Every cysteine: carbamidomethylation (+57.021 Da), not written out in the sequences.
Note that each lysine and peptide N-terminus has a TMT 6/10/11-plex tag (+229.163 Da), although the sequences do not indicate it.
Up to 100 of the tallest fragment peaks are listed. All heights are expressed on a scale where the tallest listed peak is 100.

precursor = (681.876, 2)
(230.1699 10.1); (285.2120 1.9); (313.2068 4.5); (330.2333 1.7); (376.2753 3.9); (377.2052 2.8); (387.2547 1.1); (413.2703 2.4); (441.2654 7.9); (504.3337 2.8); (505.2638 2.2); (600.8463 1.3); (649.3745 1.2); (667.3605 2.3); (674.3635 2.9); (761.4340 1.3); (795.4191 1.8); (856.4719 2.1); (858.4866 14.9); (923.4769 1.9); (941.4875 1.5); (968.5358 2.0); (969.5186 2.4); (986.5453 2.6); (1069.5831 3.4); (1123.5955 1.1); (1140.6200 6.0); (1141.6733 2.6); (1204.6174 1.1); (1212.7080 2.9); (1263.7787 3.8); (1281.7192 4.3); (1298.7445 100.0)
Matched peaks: {"376.2753": "y1", "504.3337": "y2", "761.4340": "y4", "858.4866": "y5", "986.5453": "y6", "377.2052": "b1", "505.2638": "b2", "968.5358": "y6-H2O", "969.5186": "y6-NH3", "441.2654": "b2-CH4SO", "667.3605": "b4-CH4SO", "795.4191": "b5-CH4SO", "923.4769": "b6-CH4SO", "230.1699": "tag ion"}
Best hit: M[Oxidation]QPEQQK, 99%
PTMs: oxidation on M1
Formula: C52[13C]8H101N13[15N]2O18S
Intensity explained: 29%
Cleavages seen: 5 of 6
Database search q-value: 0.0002
Precursor neutral mass: 1361.737 Da

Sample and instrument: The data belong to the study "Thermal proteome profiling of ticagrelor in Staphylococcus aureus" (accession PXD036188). Sample organism: Staphylococcus aureus. Recorded for this sample: tmt mix: ticagrelor doses and temperatures (2D thermal proteome profiling). The peptides come from proteins digested with trypsin. These spectra were measured on Q Exactive.